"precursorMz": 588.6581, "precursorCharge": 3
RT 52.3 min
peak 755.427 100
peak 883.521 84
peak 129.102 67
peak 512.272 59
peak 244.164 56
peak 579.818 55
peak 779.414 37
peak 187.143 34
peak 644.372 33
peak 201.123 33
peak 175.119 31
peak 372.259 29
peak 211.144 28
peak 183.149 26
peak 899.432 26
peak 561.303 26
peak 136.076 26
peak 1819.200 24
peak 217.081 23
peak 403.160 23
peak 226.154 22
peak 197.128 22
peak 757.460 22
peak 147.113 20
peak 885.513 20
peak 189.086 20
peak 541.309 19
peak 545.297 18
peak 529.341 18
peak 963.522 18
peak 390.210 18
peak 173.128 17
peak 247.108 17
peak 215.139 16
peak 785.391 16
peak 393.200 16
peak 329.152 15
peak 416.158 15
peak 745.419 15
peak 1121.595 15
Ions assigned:
mz,ion
175.119,y(1) +R
545.297,y(4) +QEL
779.414,y(6) +PH
390.210,y(6) 2+
Assignment: VDISTKDLLPHQELR (80%); none of these (20%)

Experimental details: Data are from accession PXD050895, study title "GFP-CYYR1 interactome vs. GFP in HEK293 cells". The material is from Homo sapiens. Experimental condition: strain: HEK293; material: cell lysate; extract: GFP-Trap affinity pull-down. Protein cleavage by trypsin. Run on Q Exactive HF-X, fragmented with HCD.